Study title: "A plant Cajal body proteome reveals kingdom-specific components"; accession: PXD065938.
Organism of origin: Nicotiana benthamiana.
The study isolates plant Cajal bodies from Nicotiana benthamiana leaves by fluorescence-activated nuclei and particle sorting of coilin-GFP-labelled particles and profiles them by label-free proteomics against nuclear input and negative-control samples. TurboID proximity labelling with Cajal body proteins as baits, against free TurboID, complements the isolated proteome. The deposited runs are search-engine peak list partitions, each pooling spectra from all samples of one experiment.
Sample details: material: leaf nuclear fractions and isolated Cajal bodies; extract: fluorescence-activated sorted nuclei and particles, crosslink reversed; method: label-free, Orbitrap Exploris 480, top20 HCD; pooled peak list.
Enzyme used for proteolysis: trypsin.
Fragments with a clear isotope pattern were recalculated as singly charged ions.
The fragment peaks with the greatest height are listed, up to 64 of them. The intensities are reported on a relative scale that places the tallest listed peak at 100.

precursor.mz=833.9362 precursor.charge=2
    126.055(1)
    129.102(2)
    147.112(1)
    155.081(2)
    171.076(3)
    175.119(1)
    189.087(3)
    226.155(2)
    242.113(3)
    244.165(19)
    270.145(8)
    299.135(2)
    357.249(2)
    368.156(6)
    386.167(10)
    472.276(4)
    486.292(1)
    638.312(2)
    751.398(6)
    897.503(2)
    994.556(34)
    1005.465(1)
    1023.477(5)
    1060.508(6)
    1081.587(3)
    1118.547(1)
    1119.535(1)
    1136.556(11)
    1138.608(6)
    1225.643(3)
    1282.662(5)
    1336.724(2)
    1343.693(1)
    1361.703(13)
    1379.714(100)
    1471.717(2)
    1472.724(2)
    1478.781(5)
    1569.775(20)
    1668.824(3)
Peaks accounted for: y1 +K = 147.112; y2 +P = 244.165; y3 +I = 357.249; y4 +E = 486.292; y8 = 897.503; y9 +P = 994.556; y10 +S = 1081.587; y11 +G = 1138.608; y12 +S = 1225.643; y13 +G = 1282.662; y14 +P = 1379.714; y15 +V = 1478.781; b2 +ST = 189.087; y1-H2O = 129.102; y2-H2O = 226.155; y14-H2O = 1361.703; b2-H2O = 171.076; b3-H2O = 270.145; internal PG = 155.081; internal PGS = 242.113; internal PNS = 299.135; internal PGSGS = 386.167; internal PPNSLE = 638.312
Putative peptide: STVPGSGSPPNSLEIPK
Estimated probability: 0.99
Mods: none
Theoretical neutral mass: 1665.8574 Da
Precursor mass error: +0.3 ppm
Bonds covered: 12 of 16
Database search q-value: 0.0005
Stretches of unproven order: S1-T2, P10-L13